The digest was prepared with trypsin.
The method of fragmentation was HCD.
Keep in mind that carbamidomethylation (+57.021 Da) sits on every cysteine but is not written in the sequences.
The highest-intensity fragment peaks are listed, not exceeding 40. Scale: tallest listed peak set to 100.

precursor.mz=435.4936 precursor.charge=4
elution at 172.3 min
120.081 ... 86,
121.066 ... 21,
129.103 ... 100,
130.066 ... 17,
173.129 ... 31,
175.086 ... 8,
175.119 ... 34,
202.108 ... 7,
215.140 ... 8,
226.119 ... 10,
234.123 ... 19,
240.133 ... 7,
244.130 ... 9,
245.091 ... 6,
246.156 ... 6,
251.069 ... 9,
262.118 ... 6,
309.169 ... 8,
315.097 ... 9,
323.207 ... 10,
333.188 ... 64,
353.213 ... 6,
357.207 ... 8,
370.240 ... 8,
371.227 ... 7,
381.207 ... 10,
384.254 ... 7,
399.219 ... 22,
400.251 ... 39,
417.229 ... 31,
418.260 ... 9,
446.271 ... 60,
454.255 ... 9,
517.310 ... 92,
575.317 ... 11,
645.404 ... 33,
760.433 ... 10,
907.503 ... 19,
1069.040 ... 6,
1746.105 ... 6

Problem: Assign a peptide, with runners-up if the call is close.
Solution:
  NFSIKEIFDKAISAR [99%]

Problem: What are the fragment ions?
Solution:
120.08,immonium F
175.12,y1
234.12,a2
244.13,DK internal
245.09,b2-NH3
246.16,y2
262.12,b2
323.21,y6^2
333.19,y3
371.23,IKE internal
446.27,y4
454.26,y8^2
517.31,y5
575.32,y10^2
645.40,y6
760.43,y7
907.50,y8

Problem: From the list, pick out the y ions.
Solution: y1, y2, y3, y4, y5, y6, y7, y8 and y10.